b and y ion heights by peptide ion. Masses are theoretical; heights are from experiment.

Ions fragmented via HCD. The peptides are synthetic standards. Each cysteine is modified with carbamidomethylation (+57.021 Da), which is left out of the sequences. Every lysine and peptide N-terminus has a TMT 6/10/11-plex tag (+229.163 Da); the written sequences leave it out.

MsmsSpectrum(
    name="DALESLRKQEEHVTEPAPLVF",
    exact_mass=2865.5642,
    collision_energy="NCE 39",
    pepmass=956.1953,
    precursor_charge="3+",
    masses=np.array([166.086,265.155,345.197,416.234,475.292,507.793,529.318,658.361,686.422,745.393,750.451,814.972,858.477,879.494,927.004,948.023,997.557,1048.081,1112.602,1161.129,1196.647]),
    heights=np.array([29,50,77,35,21,4,29,44,6,17,12,31,15,75,12,100,33,13,19,12,10]),
    label=["y1","y2","b1","b2","y4","b7 2+","b3","b4","b8 2+","b5","b9 2+","b10 2+","b6","b11 2+","y14 2+","b12 2+","b13 2+","b14 2+","b15 2+","b16 2+","b17 2+"]
)

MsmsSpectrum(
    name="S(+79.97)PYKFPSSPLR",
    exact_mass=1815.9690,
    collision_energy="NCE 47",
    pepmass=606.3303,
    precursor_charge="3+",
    masses=np.array([175.119,280.164,288.203,385.256,397.169,472.288,507.775,559.320,580.853,581.309,656.373,662.385,710.911,803.441,1160.699]),
    heights=np.array([100,3,4,19,22,9,8,9,5,5,40,5,13,15,2]),
    label=["y1","y5 2+","y2","y3","b1","y4","b4 2+","y5","y8 2+","b5 2+","y6","y9 2+","y10 2+","y7","y8"]
)

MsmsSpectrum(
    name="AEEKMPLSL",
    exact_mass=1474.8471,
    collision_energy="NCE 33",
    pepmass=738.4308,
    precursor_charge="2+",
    masses=np.array([219.134,301.207,429.271,430.250,458.779,459.288,524.299,559.292,560.311,572.825,629.367,672.883,916.550,917.569,1046.612,1047.591,1175.654]),
    heights=np.array([4,14,14,13,19,4,78,13,4,19,100,60,7,9,7,13,6]),
    label=["y2","b1","y4","b2","b4 2+","y6 2+","b5 2+","b3","y5","b6 2+","b7 2+","b8 2+","b4","y6","y7","b5","y8"]
)

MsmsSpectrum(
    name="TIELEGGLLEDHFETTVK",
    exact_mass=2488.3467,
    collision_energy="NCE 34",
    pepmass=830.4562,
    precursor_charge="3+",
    masses=np.array([331.218,376.276,444.302,475.344,545.808,573.345,576.392,603.322,667.843,677.440,686.429,724.385,768.909,780.927,806.482,809.438,815.471,837.949,842.443,872.493,902.470,906.964,929.514,953.551,957.488,959.012,1008.012,1023.533,1042.598,1057.546,1080.075,1090.609,1155.682,1205.636,1284.725,1334.679,1399.752,1447.763]),
    heights=np.array([17,63,11,33,36,25,41,14,7,72,19,8,58,3,100,4,30,10,32,8,2,36,48,76,6,5,3,4,43,3,3,11,17,9,15,7,47,3]),
    label=["b1","y1","b2","y2","y7 2+","b3","y3","y8 2+","y9 2+","y4","b4","y10 2+","b12 2+","y11 2+","y5","y12 2+","b5","y13 2+","b13 2+","b6","y14 2+","b14 2+","b7","y6","b15 2+","y15 2+","b16 2+","y16 2+","b8","b17 2+","y17 2+","y7","b9","y8","b10","y9","b11","y10"]
)

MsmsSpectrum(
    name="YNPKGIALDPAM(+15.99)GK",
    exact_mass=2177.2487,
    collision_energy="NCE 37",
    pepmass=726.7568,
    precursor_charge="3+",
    masses=np.array([374.715,376.276,393.234,433.297,481.297,507.276,509.808,566.350,580.333,601.869,651.370,658.411,715.924,748.422,764.450,799.969,836.497,863.449,893.518,1018.609,1047.571,1131.693,1202.730,1430.841]),
    heights=np.array([5,4,8,13,5,12,7,17,3,24,2,13,100,18,1,3,1,2,1,2,1,1,2,2]),
    label=["y5 2+","y1","b1","y2","b4 2+","b2","b5 2+","b6 2+","y3","b7 2+","y4","b8 2+","b9 2+","y5","b10 2+","b11 2+","y12 2+","y6","y13 2+","b5","y8","b6","b7","b9"]
)

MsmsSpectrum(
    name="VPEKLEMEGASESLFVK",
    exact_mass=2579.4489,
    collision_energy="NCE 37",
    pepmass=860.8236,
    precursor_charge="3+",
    masses=np.array([329.239,376.276,456.800,475.344,513.342,555.334,577.863,622.413,643.383,707.904,735.497,736.415,771.934,815.450,822.529,879.971,923.487,951.571,980.029,1013.568,1038.603,1053.563,1109.640,1126.616,1166.662,1426.745]),
    heights=np.array([100,79,6,44,9,7,31,41,14,22,10,16,20,15,26,23,24,5,8,4,15,8,5,50,14,5]),
    label=["b1","y1","b4 2+","y2","b5 2+","b3","b6 2+","y3","b7 2+","b8 2+","y4","b9 2+","b10 2+","b11 2+","y5","b12 2+","b13 2+","y6","b14 2+","y14 2+","y7","b15 2+","y8","y16 2+","y9","y11"]
)

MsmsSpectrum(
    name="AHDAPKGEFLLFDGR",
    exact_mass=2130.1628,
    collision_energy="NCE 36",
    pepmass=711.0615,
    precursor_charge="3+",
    masses=np.array([175.119,232.140,277.150,301.207,312.669,347.167,438.266,494.236,539.824,553.293,607.320,624.330,632.856,706.390,720.404,721.383,754.427,762.932,789.946,819.474,847.459,867.472,915.989,950.522,979.033,1053.536]),
    heights=np.array([15,100,5,21,4,2,9,4,4,52,5,14,14,20,2,3,12,14,23,7,4,4,3,9,3,4]),
    label=["y1","y2","b3 2+","b1","b4 2+","y3","b2","y4","b6 2+","b3","y5","b4","b8 2+","b9 2+","y6","b5","y11 2+","b10 2+","y12 2+","b11 2+","y13 2+","y7","y14 2+","b13 2+","b14 2+","y9"]
)

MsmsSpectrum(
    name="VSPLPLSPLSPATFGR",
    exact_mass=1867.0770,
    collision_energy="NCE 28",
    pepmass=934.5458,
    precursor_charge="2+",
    masses=np.array([175.119,232.140,329.239,379.209,416.271,480.257,513.323,621.846,626.407,648.346,678.388,726.914,735.378,770.430,836.544,923.576,945.515,1032.547,1133.713,1145.631,1220.745,1242.684,1355.768,1452.821,1539.853]),
    heights=np.array([5,3,87,5,100,4,2,11,80,15,2,5,8,14,13,26,28,12,3,3,8,35,2,17,11]),
    label=["y1","y2","b1","y3","b2","y4","b3","y12 2+","b4","y6","y13 2+","y14 2+","y7","y15 2+","b6","b7","y9","y10","b9","y11","b10","y12","y13","y14","y15"]
)

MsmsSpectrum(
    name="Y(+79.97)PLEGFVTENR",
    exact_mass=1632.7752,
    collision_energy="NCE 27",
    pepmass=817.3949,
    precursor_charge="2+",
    masses=np.array([175.119,289.162,418.204,473.200,519.252,570.253,618.321,683.337,765.389,812.379,822.410,869.401,951.453,1016.469,1115.538,1161.590,1345.628,1459.671]),
    heights=np.array([26,65,9,100,27,3,8,10,5,33,33,7,5,8,12,39,9,5]),
    label=["y1","y2","y3","b1","y4","b2","y5","b3","y6","b4","y7","b5","y8","b6","b7","y10","b9","b10"]
)

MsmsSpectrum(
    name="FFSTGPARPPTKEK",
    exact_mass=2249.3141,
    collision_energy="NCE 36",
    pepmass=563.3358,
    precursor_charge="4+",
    masses=np.array([354.230,376.276,377.239,386.581,431.792,438.615,482.316,494.645,505.318,513.652,524.307,530.842,547.303,576.345,579.368,611.339,625.368,657.419,692.937,712.387,741.464,769.408,769.975,820.498,864.014,937.549,1060.677,1157.729]),
    heights=np.array([2,8,12,15,2,1,3,3,3,5,8,23,37,5,100,9,22,1,1,8,7,21,10,8,14,15,1,2]),
    label=["y5 3+","y1","b1","y6 3+","y3 2+","y7 3+","y4 2+","y9 3+","y2","y10 3+","b2","y5 2+","b8 2+","y12 3+","y6 2+","b3","y13 3+","y7 2+","y8 2+","b4","y9 2+","b5","y10 2+","y11 2+","y12 2+","y13 2+","y5","y6"]
)